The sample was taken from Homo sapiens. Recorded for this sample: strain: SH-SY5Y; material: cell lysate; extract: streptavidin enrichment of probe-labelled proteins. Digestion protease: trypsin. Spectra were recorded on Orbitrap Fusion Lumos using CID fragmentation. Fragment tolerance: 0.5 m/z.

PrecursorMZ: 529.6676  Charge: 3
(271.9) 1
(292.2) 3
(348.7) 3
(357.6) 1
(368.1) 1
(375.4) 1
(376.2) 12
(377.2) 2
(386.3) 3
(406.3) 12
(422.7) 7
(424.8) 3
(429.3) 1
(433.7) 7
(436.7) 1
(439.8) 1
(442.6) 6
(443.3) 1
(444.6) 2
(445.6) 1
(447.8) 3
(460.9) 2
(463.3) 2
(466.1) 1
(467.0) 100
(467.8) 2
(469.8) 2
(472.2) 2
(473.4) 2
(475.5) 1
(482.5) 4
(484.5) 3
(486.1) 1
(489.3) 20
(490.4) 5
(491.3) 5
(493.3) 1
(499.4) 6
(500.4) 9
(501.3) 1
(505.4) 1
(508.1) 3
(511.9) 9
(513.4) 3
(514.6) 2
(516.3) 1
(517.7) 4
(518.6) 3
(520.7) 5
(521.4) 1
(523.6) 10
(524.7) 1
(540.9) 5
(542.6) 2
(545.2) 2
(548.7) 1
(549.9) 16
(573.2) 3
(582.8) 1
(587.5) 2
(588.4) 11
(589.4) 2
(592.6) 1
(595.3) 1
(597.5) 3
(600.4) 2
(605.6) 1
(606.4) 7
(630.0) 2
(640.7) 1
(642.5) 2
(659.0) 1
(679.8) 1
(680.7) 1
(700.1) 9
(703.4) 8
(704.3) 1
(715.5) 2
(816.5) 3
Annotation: 376.2 -> y1 +K[TMT6plex], 489.3 -> y2 +I, 588.4 -> y3 +V, 703.4 -> y4 +D, 816.5 -> y5 +L, 587.5 -> y6^2 +K[TMT6plex], 700.1 -> y8^2 +PQ, 467.0 -> y8^3, 500.4 -> b7^2, 549.9 -> b8^2 +V, 606.4 -> b9^2 +I, 523.6 -> p-18^3, 377.2 -> y1 M+1, 490.4 -> y2 M+1, 589.4 -> y3 M+1, 704.3 -> y4 M+1
Assignment: STPQK[TMT6plex]LDVIK[TMT6plex] (confidence 99%)
Precursor error: +0.1 ppm | Backbone bonds with an ion: 7 of 9 | From protein: Serine/threonine-protein kinase Nek9 (NEK9, Q8TD19) | Protein positions: 357-366 | Order taken from the database: S1-T2, P3-Q4